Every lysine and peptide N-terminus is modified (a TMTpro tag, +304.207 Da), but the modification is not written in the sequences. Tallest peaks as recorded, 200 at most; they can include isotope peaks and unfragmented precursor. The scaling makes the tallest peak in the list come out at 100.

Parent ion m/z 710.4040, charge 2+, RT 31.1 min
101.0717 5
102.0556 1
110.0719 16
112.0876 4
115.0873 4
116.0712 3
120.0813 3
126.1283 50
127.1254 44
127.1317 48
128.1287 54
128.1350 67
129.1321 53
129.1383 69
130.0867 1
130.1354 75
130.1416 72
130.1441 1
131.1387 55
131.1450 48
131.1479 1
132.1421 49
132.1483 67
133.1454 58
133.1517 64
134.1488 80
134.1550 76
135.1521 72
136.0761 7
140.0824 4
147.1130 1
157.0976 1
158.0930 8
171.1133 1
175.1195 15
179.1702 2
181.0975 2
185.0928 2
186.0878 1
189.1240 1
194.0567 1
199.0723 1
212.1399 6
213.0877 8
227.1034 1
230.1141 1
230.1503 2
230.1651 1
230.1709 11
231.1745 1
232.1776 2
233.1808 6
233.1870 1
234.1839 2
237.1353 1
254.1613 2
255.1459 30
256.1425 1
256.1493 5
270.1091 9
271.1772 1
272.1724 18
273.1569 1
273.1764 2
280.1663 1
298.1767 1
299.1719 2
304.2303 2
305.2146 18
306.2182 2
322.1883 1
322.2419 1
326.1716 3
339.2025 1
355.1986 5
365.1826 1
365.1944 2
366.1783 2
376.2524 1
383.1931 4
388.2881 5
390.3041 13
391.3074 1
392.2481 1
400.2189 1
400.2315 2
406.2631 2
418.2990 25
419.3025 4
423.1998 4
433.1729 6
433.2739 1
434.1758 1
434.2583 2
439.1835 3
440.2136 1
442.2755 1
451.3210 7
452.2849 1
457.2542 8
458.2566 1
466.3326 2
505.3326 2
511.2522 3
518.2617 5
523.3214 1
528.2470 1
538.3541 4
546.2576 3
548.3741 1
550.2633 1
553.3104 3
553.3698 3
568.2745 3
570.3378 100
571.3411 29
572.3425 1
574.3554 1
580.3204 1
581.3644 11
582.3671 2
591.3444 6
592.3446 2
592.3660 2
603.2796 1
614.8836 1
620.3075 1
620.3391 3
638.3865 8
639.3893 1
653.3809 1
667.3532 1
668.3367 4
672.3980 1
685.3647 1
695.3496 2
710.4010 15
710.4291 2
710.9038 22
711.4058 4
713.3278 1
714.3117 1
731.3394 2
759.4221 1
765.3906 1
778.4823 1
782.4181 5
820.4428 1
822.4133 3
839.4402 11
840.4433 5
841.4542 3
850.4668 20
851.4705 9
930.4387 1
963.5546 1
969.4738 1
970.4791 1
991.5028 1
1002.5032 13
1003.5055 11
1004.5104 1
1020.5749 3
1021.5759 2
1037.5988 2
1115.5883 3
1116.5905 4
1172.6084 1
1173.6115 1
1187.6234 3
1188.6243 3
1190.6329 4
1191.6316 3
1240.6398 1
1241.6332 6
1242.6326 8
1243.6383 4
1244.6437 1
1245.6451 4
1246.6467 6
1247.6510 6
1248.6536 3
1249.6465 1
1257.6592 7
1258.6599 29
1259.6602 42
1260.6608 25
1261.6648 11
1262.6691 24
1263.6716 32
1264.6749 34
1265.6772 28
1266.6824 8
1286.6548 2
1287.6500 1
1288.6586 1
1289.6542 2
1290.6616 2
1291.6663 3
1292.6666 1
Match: LYGPDIGQPR (very strong)
Molecular formula: C58[13C]7H103N15[15N]2O18
Monoisotopic mass: 1418.7843 Da
Matched intensity: 76%
Backbone bonds with an ion: 9 of 9
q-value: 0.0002
Taxon: Mus musculus
Assigned peaks:
570.3378: y5
134.1488: reporter ion
134.1550: reporter ion
130.1354: reporter ion
130.1416: reporter ion
135.1521: reporter ion
129.1383: reporter ion
128.1350: reporter ion
132.1483: reporter ion
133.1517: reporter ion
133.1454: reporter ion
131.1387: reporter ion
128.1287: reporter ion
129.1321: reporter ion
126.1283: reporter ion
132.1421: reporter ion
127.1317: reporter ion
131.1450: reporter ion
127.1254: reporter ion
255.1459: y2-NH3
571.3411: y5 M+1
418.2990: b1
710.9038: precursor^2+ M+1
850.4668: b5
305.2146: intact tag
272.1724: y2
710.4010: precursor^2+
175.1195: y1
1002.5032: y9
390.3041: a1
839.4402: y8
581.3644: b2
1003.5055: y9 M+1
270.1091: int(GPD)
851.4705: b5 M+1
638.3865: b3
158.0930: y1-NH3
457.2542: y4
213.0877: int(PD)
136.0761: imm(Y)
433.1729: int(YGPD)
782.4181: y7
101.0717: imm(Q)
840.4433: y8 M+1
256.1493: y2-NH3 M+1
112.0876: imm(R-NH3)
419.3025: b1 M+1
668.3367: y6-NH3
383.1931: int(GPDI)
711.4058: precursor^2+ M+2
553.3104: y5-NH3
326.1716: int(PDI)
822.4133: y8-NH3
511.2522: int(PDIGQ)
1020.5749: b7
841.4542: y8 M+2
553.3698: a2
1021.5759: b7 M+1
306.2182: intact tag M+1
299.1719: int(IGQ)
273.1764: y2 M+1
582.3671: b2 M+1
400.2315: y3
254.1613: y2-H2O
185.0928: int(PD-CO)
130.1441: reporter ion
131.1479: reporter ion
639.3893: b3 M+1
1004.5104: y9 M+2
685.3647: y6
434.1758: int(YGPD) M+1
391.3074: a1 M+1
667.3532: y6-H2O
963.5546: b6
171.1133: int(IG)
458.2566: y4 M+1
572.3425: y5 M+2
186.0878: int(GQ)
765.3906: y7-NH3

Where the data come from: The sample is from Mus musculus. Liver fractions run on short gels, in-gel trypsin digestion, TMT 18-plex labelling, pooled, basic pH reverse-phase offline fractionation, nano C18 acidic LC-MS/MS (90 min) in data-dependent HCD mode. The sample: run type: fraction series; material: liver; fraction: 40. Protein cleavage by trypsin. Instrument: Orbitrap Exploris 480, HCD.